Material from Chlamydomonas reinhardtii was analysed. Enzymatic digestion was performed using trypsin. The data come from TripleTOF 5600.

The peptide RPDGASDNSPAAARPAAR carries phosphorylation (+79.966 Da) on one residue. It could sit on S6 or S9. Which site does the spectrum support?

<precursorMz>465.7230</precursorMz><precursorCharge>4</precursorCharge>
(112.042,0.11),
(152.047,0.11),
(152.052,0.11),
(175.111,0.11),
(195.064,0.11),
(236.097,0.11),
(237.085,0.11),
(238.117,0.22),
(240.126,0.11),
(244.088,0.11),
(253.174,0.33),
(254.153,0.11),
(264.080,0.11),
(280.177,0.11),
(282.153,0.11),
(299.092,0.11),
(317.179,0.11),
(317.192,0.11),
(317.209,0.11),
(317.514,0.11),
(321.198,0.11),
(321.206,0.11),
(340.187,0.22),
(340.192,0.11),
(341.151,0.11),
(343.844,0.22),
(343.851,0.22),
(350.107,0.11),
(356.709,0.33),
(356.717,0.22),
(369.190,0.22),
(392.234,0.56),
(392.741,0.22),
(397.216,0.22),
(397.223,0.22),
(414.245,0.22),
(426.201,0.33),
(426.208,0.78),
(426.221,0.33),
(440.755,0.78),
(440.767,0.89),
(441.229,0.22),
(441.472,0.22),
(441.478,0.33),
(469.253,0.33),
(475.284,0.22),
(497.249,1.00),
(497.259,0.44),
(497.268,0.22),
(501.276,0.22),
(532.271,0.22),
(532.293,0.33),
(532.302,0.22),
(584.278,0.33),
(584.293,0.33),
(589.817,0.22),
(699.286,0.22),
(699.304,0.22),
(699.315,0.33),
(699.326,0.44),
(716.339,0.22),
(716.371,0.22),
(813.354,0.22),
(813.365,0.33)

It is on S9, making the peptide RPDGASDNS[+79.9663]PAAARPAAR. S9, not S6, is consistent with y12^3+ at 426.201, b6 at 584.278 and b7 at 699.304.

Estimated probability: 0.99
Annotated peaks: 240.126 b5-H2O^2+ | 317.192 y3 | 321.198 y6^2+ | 341.151 b7-H2O^2+ | 356.717 y7^2+ | 369.190 b3 | 392.234 y8^2+ | 397.216 y4-NH3 | 414.245 y4 | 426.201 y12^3+ | 426.208 b4 | 440.755 y9^2+ | 441.229 p-H3PO4^4+ | 441.478 p-H3PO4^4+ isotope | 469.253 a5 | 497.249 b5 | 532.293 y11-H3PO4^2+ | 584.278 b6 | 589.817 y12-H3PO4^2+ | 699.304 b7 | 813.354 b8